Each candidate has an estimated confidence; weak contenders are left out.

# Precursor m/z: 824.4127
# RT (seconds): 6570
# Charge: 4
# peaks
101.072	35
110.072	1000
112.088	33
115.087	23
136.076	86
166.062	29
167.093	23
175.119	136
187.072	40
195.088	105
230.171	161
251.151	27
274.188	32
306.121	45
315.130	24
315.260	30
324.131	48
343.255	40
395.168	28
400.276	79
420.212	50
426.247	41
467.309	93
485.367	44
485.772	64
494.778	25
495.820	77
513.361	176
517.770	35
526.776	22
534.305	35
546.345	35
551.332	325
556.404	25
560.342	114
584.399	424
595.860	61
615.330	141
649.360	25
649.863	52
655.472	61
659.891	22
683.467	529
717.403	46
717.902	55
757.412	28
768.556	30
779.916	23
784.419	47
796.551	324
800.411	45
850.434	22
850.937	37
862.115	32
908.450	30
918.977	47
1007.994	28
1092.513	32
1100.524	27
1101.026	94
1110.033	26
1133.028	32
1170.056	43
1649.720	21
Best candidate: (tmt)-LGIAVIHGEAQDAESDLVDGRHS(ph)PPM(ox)VR (confidence 65%); alternatively (tmt)-LGIAVIHGEAQDAES(ph)DLVDGRHSPPM(ox)VR (confidence 35%)
Source protein: Phosphoribosyl pyrophosphate synthase-associated protein 2 (Prpsap2, Q8R574)
Protein positions: 205-232
Species: Mus musculus
Measured neutral mass: 3293.622 Da
Marked peaks for the leading candidate:
175.119: y1 +R
274.188: y2 +V
615.330: y5 +PPM(ox)
343.255: b1 +(tmt)-L
400.276: b2 +G
513.361: b3 +I
584.399: b4 +A
683.467: b5 +V
796.551: b6 +I
467.309: b7++ +H
495.820: b8++ +G
560.342: b9++ +E
595.860: b10++ +A
659.891: b11++ +Q
717.403: b12++ +D
517.770: y9-H3PO4++
551.332: b9-H2O++
315.260: a1
485.367: a3
556.404: a4
655.472: a5
768.556: a6
167.093: int(HG-CO)
187.072: int(GE)
195.088: int(HG)
251.151: int(IH)
306.121: int(HGE-H2O)
315.130: int(AQD)
324.131: int(HGE)
395.168: int(HGEA)
101.072: Imm-Q
110.072: Imm-H
112.088: Imm-R-NH3
230.171: tag ion
717.902: b12++ M+1

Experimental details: The sample derives from Mus musculus. Sample details: method: TMT labelled, phosphopeptide enrichment, LC-MS/MS. Proteins were subjected to digestion with trypsin. MS/MS fragmentation: HCD.